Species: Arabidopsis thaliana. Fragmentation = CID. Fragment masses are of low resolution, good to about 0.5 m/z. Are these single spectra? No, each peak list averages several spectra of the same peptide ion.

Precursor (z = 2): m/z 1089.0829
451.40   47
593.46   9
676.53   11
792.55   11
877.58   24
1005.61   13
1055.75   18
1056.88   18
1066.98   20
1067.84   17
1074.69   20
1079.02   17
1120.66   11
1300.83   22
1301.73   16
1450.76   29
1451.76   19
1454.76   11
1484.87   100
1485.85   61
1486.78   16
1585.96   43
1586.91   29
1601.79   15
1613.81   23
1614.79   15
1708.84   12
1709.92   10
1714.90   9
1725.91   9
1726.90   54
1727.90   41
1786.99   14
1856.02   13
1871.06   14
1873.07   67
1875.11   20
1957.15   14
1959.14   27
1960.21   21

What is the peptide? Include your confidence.
(itraq8)-SAETPSPEFAEYIK(itraq8), 0.99

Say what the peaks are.
1484.87 y10
1485.85 y10 M+1
1726.90 b13
451.40 y1
1585.96 y11
1727.90 b13 M+1
1586.91 y11 M+1
1450.76 b11
877.58 b6
1613.81 b12
1300.83 y8
1074.69 y6
1451.76 b11 M+1
1301.73 y8 M+1
1614.79 b12 M+1
1708.84 b13-H2O
1709.92 b13-H2O M+1
1714.90 y12
593.46 y7-H2O²⁺